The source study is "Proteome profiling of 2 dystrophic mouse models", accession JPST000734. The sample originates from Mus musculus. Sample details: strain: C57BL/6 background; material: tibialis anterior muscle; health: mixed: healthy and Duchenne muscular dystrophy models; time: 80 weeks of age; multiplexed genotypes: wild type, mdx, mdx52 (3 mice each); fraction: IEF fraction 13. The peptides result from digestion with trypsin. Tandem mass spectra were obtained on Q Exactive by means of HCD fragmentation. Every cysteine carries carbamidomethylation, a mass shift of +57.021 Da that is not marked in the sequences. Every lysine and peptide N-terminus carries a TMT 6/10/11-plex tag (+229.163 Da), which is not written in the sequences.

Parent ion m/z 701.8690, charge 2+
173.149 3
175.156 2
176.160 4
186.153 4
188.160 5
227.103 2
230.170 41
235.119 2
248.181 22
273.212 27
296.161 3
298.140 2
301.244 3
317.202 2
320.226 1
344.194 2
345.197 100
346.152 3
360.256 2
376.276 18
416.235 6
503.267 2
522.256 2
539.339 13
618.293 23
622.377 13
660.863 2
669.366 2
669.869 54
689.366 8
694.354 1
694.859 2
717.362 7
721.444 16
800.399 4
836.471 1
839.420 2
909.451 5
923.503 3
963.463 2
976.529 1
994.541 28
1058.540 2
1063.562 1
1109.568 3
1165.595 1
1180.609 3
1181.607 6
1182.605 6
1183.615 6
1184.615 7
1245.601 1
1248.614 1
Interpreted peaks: 376.28 is y1, 539.34 is y2, 1058.54 is y7, 345.20 is b1, 416.24 is b2, 503.27 is b3, 618.29 is b4, 717.36 is b5, 622.38 is y3-CH4SO, 721.44 is y4-CH4SO, 836.47 is y5-CH4SO, 923.50 is y6-CH4SO, 994.54 is y7-CH4SO, 800.40 is b6-CH4SO, 963.46 is b7-CH4SO, 317.20 is a1, 689.37 is a5, 669.87 is precursor-CH4SO++, 230.17 is tag ion
Top hit: N(deam)ASDVM(ox)YK
Confidence: 0.99
Alternatives: none in contention
Modifications: deamidation on N1 and oxidation on M6
Chemical formula: C55[13C]8H101N11[15N]2O20S
Theoretical neutral mass: 1401.7216 Da
Precursor mass error: +1.3 ppm
Matched intensity: 71%
Protein match: Nebulin (Neb, A0A571BF58)
Stretches of unproven order: none